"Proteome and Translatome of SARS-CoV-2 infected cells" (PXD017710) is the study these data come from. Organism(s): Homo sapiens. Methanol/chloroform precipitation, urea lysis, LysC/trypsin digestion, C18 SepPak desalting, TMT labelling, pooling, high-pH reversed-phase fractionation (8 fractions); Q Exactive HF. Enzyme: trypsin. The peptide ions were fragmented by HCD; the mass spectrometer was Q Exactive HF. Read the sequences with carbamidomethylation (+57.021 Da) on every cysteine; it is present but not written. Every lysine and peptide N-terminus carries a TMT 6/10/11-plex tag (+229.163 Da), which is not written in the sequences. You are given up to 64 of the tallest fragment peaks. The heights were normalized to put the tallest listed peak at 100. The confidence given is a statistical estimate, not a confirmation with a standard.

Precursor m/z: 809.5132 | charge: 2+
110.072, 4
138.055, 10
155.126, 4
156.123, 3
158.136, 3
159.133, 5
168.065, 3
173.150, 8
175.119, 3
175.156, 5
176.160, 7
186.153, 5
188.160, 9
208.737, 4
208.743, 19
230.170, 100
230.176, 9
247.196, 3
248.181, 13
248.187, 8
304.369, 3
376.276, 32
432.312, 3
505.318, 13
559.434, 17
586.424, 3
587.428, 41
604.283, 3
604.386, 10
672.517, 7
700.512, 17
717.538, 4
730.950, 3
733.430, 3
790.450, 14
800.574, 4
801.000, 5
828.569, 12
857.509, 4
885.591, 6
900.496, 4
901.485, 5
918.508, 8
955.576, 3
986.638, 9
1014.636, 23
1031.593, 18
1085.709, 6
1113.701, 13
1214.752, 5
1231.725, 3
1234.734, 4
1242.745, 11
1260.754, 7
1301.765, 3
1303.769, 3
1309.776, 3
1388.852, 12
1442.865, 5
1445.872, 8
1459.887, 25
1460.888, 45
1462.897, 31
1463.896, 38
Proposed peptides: {"KLQGEVEK": "99%"}
Molecular formula: C64[13C]12H131N14[15N]3O20
Monoisotopic mass: 1617.0070 Da
Share of listed intensity explained: 53%
Bond coverage: 7 of 7
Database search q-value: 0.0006
Protein: Prefoldin subunit 6 (PFDN6, O15212)
Position in protein: 8-15
Organism: Homo sapiens
Residues whose order the peaks leave open: none
Ion assignments:
whole tag 230.17
y1 376.28
y2 505.32
a1 559.43
b1 587.43
y3 604.39
a2 672.52
b2 700.51
y4 733.43
y5 790.45
a3 800.57
p-NH3++ 801.00
b3 828.57
b4 885.59
y6-H2O 900.50
y6-NH3 901.49
y6 918.51
a5 986.64
b5 1014.64
y7 1031.59
a6 1085.71
b6 1113.70
a7 1214.75
b7 1242.75